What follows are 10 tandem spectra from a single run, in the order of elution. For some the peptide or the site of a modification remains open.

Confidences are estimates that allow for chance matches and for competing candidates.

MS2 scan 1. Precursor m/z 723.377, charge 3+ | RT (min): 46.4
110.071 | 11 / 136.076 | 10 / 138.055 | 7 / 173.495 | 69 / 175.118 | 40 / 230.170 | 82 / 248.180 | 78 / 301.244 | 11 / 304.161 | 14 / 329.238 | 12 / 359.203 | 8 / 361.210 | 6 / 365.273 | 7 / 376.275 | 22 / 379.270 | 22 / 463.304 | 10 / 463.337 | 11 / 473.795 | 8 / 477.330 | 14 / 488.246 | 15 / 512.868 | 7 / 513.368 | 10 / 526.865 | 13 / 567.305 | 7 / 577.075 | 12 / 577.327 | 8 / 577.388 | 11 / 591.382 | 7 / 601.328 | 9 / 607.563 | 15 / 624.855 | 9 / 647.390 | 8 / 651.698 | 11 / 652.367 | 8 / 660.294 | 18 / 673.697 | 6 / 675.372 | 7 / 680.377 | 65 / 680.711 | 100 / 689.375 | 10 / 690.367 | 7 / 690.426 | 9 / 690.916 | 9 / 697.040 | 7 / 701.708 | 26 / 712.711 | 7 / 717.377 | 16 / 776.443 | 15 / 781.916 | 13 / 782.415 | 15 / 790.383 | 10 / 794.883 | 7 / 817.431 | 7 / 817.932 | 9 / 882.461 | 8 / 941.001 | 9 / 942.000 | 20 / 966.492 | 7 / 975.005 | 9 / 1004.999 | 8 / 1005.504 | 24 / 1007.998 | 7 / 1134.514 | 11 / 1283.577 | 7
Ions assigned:
y1	175.118
y7	790.383
y10	1134.514
b1	361.210
b4²⁺	473.795
b7²⁺	624.855
b8²⁺	689.375
b10²⁺	781.916
b11²⁺	817.431
b8-H2O²⁺	680.377
p-NH3³⁺	717.377
tag ion	230.170
b10²⁺ M+1	782.415
b11²⁺ M+1	817.932
Peptide: [TMT6plex]-MK[TMT6plex]VESSQEANAEVMR picked at isotope +1 [99%]
Cleavages seen: 8 of 14
Neutral mass: 2167.109 Da (M+1 peak)

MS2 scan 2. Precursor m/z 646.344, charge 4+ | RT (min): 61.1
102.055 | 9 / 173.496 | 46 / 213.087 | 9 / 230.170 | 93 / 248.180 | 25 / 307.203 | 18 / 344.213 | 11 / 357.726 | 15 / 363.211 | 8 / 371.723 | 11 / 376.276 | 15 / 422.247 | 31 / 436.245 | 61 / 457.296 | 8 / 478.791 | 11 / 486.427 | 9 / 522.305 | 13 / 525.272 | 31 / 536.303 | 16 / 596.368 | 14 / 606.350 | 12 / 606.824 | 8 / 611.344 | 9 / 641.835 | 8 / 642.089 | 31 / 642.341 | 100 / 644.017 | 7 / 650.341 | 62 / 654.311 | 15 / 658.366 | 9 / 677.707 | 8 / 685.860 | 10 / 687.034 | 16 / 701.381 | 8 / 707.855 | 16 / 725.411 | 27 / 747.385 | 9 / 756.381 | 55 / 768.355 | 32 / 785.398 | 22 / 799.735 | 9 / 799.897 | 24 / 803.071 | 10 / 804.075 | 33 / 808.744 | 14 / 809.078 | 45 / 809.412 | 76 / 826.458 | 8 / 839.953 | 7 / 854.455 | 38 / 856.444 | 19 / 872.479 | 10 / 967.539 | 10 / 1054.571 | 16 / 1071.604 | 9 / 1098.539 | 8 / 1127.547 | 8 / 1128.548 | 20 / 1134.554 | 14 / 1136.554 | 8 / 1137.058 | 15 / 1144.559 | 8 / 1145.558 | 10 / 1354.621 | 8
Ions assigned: no assignments
Peptide: none found
Neutral mass: 2581.347 Da

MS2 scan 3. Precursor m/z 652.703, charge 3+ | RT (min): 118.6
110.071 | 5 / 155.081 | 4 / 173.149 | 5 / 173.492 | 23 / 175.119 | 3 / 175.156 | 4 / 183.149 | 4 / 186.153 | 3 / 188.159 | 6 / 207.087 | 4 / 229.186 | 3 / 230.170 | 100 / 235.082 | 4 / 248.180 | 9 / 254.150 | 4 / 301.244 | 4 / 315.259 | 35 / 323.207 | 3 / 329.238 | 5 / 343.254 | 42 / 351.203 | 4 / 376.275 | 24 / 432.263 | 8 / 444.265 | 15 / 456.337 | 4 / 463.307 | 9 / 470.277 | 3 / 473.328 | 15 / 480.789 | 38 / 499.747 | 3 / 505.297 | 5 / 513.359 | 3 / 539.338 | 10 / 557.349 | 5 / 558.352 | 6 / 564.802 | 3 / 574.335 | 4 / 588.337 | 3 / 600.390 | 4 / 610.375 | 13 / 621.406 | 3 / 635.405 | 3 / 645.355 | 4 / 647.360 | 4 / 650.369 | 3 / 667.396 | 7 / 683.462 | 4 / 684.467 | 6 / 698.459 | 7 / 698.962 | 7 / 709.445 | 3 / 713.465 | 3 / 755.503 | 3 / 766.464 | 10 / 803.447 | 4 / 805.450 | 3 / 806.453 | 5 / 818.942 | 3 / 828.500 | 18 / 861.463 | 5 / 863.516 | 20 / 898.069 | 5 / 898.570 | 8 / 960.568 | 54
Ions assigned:
y1	376.275
y2	539.338
y3	667.396
y7²⁺	564.802
b1	343.254
b2	456.337
b3	513.359
b4	600.390
b6	828.500
b9²⁺	588.337
b10²⁺	645.355
y3-NH3	650.369
y6-NH3²⁺	499.747
a1	315.259
Imm-H	110.071
tag ion	230.170
Peptide: [TMT6plex]-LLGSLDID[Dehydrated]HNQYK[TMT6plex] [85%]
Cleavages seen: 9 of 12
Neutral mass: 1955.087 Da

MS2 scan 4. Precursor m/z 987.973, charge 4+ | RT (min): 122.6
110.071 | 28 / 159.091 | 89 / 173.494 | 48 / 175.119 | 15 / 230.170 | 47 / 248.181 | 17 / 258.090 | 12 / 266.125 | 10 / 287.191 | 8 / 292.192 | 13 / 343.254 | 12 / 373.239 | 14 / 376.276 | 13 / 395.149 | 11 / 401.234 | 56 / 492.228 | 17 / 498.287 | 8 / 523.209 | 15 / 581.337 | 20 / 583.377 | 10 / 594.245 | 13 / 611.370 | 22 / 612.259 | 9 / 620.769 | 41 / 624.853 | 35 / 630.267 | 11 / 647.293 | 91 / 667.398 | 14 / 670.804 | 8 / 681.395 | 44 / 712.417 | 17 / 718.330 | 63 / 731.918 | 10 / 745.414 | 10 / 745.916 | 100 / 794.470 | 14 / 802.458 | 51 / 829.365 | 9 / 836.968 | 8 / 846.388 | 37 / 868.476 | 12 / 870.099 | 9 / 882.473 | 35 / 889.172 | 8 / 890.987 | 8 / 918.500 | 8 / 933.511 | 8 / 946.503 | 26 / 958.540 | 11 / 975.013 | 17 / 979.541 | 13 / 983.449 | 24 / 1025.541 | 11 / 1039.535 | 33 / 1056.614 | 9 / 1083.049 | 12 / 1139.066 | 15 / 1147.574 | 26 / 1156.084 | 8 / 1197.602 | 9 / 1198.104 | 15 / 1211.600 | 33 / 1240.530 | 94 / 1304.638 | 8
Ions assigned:
y1	175.119
y7	846.388
y8	983.449
y8²⁺	492.228
y18²⁺	1147.574
b10	1240.530
y7-NH3	829.365
y18-NH3²⁺	1139.066
Imm-H	110.071
tag ion	230.170
Peptide: [TMT6plex]-FSDEGDSDSALDSVSPC[Carbamidomethyl]PSSPK[TMT6plex]QIHLDVDNDR picked at isotope +1 [60%]
Neutral mass: 3947.863 Da (M+1 peak)

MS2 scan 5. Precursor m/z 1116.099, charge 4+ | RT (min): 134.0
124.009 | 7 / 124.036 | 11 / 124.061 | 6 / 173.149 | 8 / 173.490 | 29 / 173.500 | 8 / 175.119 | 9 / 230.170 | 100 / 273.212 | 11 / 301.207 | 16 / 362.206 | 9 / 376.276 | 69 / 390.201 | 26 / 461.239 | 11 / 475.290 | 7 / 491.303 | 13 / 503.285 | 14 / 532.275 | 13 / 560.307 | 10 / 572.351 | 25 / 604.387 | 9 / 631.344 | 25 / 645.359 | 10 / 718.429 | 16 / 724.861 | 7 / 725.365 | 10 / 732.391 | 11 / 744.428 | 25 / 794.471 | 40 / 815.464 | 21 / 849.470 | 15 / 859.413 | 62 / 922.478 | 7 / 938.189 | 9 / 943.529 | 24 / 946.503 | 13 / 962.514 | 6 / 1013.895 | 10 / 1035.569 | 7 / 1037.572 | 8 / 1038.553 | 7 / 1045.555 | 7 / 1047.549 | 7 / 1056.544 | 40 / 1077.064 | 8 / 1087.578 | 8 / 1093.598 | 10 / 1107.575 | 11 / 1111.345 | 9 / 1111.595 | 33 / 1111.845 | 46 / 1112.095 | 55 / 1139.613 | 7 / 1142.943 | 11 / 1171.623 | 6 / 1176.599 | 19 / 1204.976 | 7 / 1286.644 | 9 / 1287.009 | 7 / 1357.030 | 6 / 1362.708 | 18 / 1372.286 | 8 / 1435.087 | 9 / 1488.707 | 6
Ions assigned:
y1	376.276
y2	491.303
y3	604.387
y4	718.429
y5	849.470
y7	1035.569
y19²⁺	1372.286
b1	301.207
b2	461.239
b3	532.275
b4	645.359
b5	732.391
b8	1045.555
b11²⁺	724.861
b14²⁺	859.413
b16²⁺	1087.578
b20³⁺	943.529
b22³⁺	1013.895
b23³⁺	1037.572
b27³⁺	1171.623
a1	273.212
p-H2O⁴⁺	1111.345
p-NH3⁴⁺	1111.595
tag ion	230.170
b11²⁺ M+1	725.365
p-NH3⁴⁺ M+1	1111.845
p-NH3⁴⁺ M+2	1112.095
Peptide: [TMT6plex]-AC[Carbamidomethyl]ALSIAESC[Carbamidomethyl]RPGDK[TMT6plex]VPSIK[TMT6plex]PNAGEESVMNLDK[TMT6plex] picked at isotope +1 [98%]
Cleavages seen: 19 of 32
Neutral mass: 4460.367 Da (M+1 peak)

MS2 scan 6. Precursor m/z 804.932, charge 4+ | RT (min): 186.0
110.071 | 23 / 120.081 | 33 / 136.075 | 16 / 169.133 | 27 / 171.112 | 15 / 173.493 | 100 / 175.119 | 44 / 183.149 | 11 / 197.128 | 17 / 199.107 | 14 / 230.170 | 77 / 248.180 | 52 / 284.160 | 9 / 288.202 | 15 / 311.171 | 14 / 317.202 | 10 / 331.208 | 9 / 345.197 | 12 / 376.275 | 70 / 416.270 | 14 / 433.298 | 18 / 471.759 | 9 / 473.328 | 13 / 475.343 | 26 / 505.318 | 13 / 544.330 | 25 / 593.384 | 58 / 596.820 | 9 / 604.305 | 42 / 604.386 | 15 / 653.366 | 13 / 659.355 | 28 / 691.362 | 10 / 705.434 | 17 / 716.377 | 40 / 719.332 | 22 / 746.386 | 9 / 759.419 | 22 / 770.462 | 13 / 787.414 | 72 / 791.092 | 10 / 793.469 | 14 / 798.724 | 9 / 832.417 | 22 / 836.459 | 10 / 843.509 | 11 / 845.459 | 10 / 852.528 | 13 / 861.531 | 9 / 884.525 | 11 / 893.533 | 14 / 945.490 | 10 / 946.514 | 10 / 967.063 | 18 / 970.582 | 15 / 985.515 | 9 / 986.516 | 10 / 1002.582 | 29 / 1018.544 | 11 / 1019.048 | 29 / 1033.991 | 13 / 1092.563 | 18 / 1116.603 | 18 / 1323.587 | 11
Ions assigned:
y1	175.119
y3	331.208
y6	604.305
y7	719.332
y8	832.417
y10	1092.563
y15²⁺	946.514
y17²⁺	1018.544
y19²⁺	1116.603
b1	317.202
b2	416.270
b3	544.330
b4	659.355
b5	716.377
b6	787.414
b8	985.515
a6	759.419
internal PVS	284.160
Imm-F	120.081
tag ion	230.170
b8 M+1	986.516
Peptide: [TMT6plex]-SVQN[Deamidated]GAPTPVSGEK[TMT6plex]DVVFLIDGSEGVR [99%]
Cleavages seen: 15 of 26
Neutral mass: 3215.699 Da

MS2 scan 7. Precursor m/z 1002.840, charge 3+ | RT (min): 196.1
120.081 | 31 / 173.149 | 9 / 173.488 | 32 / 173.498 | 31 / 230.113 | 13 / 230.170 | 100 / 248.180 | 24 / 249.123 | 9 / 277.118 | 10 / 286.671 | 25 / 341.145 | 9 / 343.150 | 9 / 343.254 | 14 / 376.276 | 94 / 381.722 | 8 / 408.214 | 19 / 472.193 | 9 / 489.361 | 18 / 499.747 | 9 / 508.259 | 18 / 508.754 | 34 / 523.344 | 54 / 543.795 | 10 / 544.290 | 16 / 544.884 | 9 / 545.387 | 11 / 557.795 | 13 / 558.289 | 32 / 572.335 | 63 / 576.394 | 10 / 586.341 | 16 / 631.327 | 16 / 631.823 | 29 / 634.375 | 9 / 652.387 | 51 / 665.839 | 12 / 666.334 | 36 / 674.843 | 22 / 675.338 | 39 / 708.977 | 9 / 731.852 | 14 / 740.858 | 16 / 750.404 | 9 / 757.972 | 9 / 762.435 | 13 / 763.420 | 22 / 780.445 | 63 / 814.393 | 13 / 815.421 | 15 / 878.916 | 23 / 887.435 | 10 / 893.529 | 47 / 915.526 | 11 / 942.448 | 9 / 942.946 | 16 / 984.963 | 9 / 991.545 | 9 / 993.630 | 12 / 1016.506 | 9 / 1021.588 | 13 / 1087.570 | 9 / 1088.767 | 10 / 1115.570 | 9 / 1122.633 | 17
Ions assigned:
y1	376.276
y2	523.344
y3	652.387
y4	780.445
y5	893.529
y6	1021.588
y7	1122.633
b3	572.335
b3²⁺	286.671
b6	815.421
b6²⁺	408.214
b8	1016.506
b8²⁺	508.754
b9	1115.570
b9²⁺	558.289
b10²⁺	631.823
b11²⁺	675.338
b12²⁺	740.858
b13²⁺	814.393
b14²⁺	878.916
b15²⁺	942.946
y3-H2O	634.375
y4-H2O	762.435
y4-NH3	763.420
y4-H2O²⁺	381.722
b8-H2O²⁺	499.747
b11-H2O²⁺	666.334
b12-H2O²⁺	731.852
b16-NH3²⁺	984.963
a9	1087.570
internal QT	230.113
internal FE-CO	249.123
internal FE	277.118
Imm-F	120.081
tag ion	230.170
Peptide: [TMT6plex]-RADGAN[Deamidated]SNVFSMFEQTQIQEFK[TMT6plex] [95%]
Cleavages seen: 16 of 21
Neutral mass: 3005.498 Da

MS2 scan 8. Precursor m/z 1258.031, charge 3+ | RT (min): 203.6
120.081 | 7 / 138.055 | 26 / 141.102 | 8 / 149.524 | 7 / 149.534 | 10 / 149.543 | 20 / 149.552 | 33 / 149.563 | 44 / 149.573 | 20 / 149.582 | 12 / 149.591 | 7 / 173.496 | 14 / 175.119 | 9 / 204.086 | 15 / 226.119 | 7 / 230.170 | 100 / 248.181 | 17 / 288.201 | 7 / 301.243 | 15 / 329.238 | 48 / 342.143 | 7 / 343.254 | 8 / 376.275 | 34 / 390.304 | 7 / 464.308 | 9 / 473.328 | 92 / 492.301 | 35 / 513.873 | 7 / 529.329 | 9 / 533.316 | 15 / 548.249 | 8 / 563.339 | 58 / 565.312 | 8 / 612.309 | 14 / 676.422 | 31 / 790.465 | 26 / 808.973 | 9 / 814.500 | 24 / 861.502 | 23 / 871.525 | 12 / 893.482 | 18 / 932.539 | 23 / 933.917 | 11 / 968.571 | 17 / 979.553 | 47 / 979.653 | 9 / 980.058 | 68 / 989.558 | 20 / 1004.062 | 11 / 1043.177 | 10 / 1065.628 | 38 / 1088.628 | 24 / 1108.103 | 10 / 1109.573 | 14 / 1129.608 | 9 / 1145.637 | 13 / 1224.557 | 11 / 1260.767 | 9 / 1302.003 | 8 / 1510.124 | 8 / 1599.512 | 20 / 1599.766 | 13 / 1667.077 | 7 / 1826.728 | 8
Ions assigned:
y1	376.275
y2	473.328
y5	814.500
y6	871.525
y7	968.571
y8	1065.628
y8²⁺	533.316
y17²⁺	979.553
b1	329.238
b2	492.301
b3	563.339
b4	676.422
b5	790.465
b6	861.502
b7	932.539
b8	989.558
b9	1088.628
a1	301.243
a2	464.308
internal GPA	226.119
internal PATARD	612.309
Imm-F	120.081
tag ion	230.170
y17²⁺ M+1	980.058
Peptide: [TMT6plex]-VYAINAAGVGPASLPSDPATARDPIAPPGPPFPK[TMT6plex] picked at isotope +2 [99%]
Cleavages seen: 16 of 33
Neutral mass: 3771.071 Da (M+2 peak)

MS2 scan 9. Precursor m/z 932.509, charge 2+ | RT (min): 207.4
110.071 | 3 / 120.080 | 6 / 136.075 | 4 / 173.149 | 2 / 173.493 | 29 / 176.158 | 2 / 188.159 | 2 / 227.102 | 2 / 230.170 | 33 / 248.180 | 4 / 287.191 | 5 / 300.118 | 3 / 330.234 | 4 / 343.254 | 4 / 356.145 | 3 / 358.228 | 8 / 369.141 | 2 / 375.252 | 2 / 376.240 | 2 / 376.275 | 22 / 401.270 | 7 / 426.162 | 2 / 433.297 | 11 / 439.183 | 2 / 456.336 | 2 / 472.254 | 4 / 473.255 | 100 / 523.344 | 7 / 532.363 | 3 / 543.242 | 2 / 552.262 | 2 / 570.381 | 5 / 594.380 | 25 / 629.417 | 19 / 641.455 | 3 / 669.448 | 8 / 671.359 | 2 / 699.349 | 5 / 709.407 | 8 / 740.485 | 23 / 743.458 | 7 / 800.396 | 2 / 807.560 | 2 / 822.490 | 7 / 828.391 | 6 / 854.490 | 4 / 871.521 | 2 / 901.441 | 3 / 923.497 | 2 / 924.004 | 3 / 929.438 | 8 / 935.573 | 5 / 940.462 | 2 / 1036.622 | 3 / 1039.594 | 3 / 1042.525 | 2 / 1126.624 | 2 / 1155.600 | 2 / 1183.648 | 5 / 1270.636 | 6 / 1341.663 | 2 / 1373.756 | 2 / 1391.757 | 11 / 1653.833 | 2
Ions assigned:
y1	376.275
y2	523.344
y3	594.380
y4	709.407
y5	822.490
y6	935.573
y7	1036.622
y10	1391.757
b1	287.191
b2	358.228
b3	473.255
b5	699.349
b6	828.391
b7	929.438
b8	1042.525
b9	1155.600
b10	1270.636
b11	1341.663
y10-H2O	1373.756
a2	330.234
a5	671.359
a6	800.396
a7	901.441
p-H2O²⁺	923.497
internal PE	227.102
internal PEE	356.145
Imm-F	120.080
tag ion	230.170
p-H2O²⁺ M+1	924.004
Peptide: [TMT6plex]-GADPEETILN[Deamidated]AFK[TMT6plex] [99%]
Cleavages seen: 11 of 12
Neutral mass: 1863.003 Da

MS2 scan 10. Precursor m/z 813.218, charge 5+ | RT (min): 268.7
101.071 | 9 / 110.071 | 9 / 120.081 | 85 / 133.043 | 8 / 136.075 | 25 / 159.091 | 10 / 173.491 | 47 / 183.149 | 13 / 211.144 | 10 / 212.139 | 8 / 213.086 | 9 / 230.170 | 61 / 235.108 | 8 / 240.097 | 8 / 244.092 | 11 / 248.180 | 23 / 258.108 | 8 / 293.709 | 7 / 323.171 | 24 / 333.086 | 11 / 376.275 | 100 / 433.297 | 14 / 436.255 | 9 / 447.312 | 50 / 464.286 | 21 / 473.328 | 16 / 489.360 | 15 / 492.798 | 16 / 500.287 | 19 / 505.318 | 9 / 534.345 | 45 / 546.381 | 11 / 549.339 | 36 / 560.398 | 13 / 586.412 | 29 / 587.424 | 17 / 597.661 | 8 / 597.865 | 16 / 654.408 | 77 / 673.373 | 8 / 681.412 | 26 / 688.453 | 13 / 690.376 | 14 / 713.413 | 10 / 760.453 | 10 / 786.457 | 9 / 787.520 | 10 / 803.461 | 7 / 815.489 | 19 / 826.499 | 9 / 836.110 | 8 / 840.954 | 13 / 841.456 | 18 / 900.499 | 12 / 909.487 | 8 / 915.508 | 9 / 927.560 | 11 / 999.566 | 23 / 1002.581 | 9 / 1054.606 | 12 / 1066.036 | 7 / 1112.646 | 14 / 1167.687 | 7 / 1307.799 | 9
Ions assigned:
y1	376.275
y2	447.312
y3	534.345
y4	681.412
y6	915.508
b1	587.424
b4	927.560
b4²⁺	464.286
b5²⁺	492.798
b6²⁺	549.339
b7²⁺	597.865
b8	1307.799
b8²⁺	654.408
b11²⁺	815.489
b14²⁺	1002.581
internal IP-CO	183.149
internal IP	211.144
internal SF	235.108
internal EQ-H2O	240.097
internal QN[Deamidated]	244.092
internal EQ	258.108
internal PPQ	323.171
internal C[Carbamidomethyl]GD	333.086
internal LPPQ	436.255
Imm-Q	101.071
Imm-F	120.081
Imm-C(cam)	133.043
Imm-Y	136.075
tag ion	230.170
Peptide: [TMT6plex]-K[TMT6plex]PQN[Deamidated]GIPLPPQIFNEEQYC[Carbamidomethyl]GDFDSFFSAK[TMT6plex] [85%]
Cleavages seen: 13 of 28
Neutral mass: 4061.054 Da

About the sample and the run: Sample from Sus scrofa domesticus. Recorded for this sample: strain: Large White; material: myocardial tissue. Proteolysis: trypsin. Instrument: Orbitrap Fusion, HCD.